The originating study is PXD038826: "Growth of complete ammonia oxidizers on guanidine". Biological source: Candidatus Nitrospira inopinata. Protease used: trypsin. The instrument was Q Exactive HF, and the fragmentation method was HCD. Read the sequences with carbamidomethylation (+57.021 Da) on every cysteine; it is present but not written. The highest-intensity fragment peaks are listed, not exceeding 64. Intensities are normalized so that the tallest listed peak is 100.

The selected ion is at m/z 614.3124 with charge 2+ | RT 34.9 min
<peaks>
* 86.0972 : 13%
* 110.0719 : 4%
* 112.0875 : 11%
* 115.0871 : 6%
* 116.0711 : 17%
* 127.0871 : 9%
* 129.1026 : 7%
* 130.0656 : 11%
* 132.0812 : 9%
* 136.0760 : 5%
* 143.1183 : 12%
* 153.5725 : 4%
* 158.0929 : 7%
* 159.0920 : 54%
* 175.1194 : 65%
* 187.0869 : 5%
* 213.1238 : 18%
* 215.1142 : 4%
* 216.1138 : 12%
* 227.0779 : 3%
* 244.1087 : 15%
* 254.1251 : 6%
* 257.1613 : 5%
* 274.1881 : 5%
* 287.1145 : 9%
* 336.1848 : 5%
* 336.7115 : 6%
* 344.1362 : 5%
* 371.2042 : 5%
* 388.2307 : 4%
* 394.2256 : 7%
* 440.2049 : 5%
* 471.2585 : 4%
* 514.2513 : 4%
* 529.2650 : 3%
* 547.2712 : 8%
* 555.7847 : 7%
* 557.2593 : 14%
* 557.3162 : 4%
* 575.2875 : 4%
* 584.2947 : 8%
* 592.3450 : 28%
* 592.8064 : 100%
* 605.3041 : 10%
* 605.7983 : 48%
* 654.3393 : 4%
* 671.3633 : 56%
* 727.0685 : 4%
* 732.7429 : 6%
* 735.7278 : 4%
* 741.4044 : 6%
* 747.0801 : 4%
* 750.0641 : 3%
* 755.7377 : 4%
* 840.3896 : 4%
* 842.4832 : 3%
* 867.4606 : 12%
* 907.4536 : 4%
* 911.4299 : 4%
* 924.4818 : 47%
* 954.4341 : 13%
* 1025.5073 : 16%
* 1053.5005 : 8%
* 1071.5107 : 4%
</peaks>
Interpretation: (carb)-GWGGRPWNVR
Assignment confidence: 0.90
Elemental formula: C55H78N20O13 | Calculated monoisotopic mass: 1226.6057 Da | Error: +3.7 ppm | Explained intensity: 56% | Source protein: Lipoprotein (NITINOP_0329, A0A0S4KPP4) | Species: Candidatus Nitrospira | Measured neutral mass: 1226.610 Da | Residues whose order the peaks leave open: G1-W2, G4-R5, P6-W7
What each peak is:
ion	m/z
y1	175.1194
y2	274.1881
y3	388.2307
y5	671.3633
y5(2+)	336.1848
y8(2+)	471.2585
b2	287.1145
b3	344.1362
b5	557.2593
b7	840.3896
b8	954.4341
b9	1053.5005
y1-NH3	158.0929
y2-NH3	257.1613
y3-NH3	371.2042
y5-NH3	654.3393
y7-NH3	867.4606
y8-NH3	924.4818
y9-NH3(2+)	555.7847
a5	529.2650
a9	1025.5073
prec-H2O(2+)	605.3041
prec-NH3(2+)	605.7983
internal WG-CO	216.1138
internal WG	244.1087
immonium R-NH3	112.0875
immonium W	159.0920